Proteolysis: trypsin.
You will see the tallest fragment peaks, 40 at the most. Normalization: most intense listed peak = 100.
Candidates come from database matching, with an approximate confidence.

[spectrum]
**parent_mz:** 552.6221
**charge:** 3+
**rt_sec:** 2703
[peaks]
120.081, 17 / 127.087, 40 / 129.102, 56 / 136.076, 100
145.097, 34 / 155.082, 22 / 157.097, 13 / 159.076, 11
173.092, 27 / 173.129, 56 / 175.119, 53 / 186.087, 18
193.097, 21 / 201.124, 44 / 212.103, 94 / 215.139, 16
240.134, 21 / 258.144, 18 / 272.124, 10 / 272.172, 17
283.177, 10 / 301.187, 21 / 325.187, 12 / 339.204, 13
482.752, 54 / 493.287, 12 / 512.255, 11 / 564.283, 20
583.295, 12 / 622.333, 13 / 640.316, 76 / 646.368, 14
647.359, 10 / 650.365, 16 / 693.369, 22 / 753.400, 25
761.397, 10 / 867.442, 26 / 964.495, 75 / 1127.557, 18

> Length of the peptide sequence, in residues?
A total of 16 residues.

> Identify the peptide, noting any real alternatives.
ATGVTVYPNIGAAHER
Estimated probability: 99%
Alternatives: none found

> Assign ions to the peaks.
175.119 (y1); 512.255 (y4); 583.295 (y5); 640.316 (y6); 753.400 (y7); 867.442 (y8); 964.495 (y9); 482.752 (y9++); 1127.557 (y10); 564.283 (y10++); 173.092 (b2); 155.082 (b2-H2O); 212.103 (b3-H2O); 145.097 (a2); 129.102 (internal-GV-CO); 157.097 (internal-GV); 159.076 (internal-TG); 173.129 (internal-VT-CO); 201.124 (internal-VT); 240.134 (internal-TGV-H2O); 258.144 (internal-TGV); 325.187 (internal-PNI); 136.076 (imm(Y))